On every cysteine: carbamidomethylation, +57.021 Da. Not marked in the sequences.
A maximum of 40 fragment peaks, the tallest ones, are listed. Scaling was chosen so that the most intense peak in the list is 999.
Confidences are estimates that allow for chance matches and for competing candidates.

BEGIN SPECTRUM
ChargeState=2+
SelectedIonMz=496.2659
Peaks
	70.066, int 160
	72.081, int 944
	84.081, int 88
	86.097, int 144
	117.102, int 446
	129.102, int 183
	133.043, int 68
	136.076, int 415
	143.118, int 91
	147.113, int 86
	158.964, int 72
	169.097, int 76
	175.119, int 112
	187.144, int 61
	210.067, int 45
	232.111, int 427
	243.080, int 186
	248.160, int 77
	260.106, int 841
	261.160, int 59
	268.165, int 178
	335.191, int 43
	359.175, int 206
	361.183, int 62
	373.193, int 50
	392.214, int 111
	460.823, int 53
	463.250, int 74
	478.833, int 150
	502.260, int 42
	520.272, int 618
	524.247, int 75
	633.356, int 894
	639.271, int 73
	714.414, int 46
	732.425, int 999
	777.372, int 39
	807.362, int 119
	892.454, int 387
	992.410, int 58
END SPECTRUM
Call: VCVLGAGSTK
Probability correct: 0.99
Other possibilities: nothing close
Modifications: only the fixed ones
Formula: C41H74N12O14S
Calculated mass: 990.5168 Da
Mass error: +0.4 ppm
Explained intensity: 71%
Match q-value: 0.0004
Protein: Acetoacetyl-CoA thiolase (NVIE_020330, A0A060HM92)
Organism: Nitrososphaera viennensis
Neutral mass: 990.517 Da
Order taken from the database: none
Peak annotations:
y(8): 732.425
imm V: 72.081
y(7): 633.356
b(2): 260.106
y(6): 520.272
a(2): 232.111
y(9): 892.454
b(3): 359.175
y(1)-H2O: 129.102
imm L/I: 86.097
y(4): 392.214
imm K-NH3: 84.081
y(1): 147.113
y(2): 248.160
y(5): 463.250
imm C(cam): 133.043
int(CVL): 373.193
y(8)-H2O: 714.414
y(3): 335.191
y(6)-H2O: 502.260

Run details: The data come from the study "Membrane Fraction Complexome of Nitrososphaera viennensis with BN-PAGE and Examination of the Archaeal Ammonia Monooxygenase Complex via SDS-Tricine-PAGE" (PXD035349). Species: Nitrososphaera viennensis EN76. The sample: strain: EN76; material: membrane fraction; medium: freshwater medium with ammonium chloride and pyruvate; setting: continuous bioreactor culture; extract: n-dodecyl-beta-D-maltoside solubilised membrane proteins, gel bands. Digestion enzyme: trypsin. The instrument used was Q Exactive HF. Processing: isotope clusters collapsed and converted to charge 1; other peaks left as measured.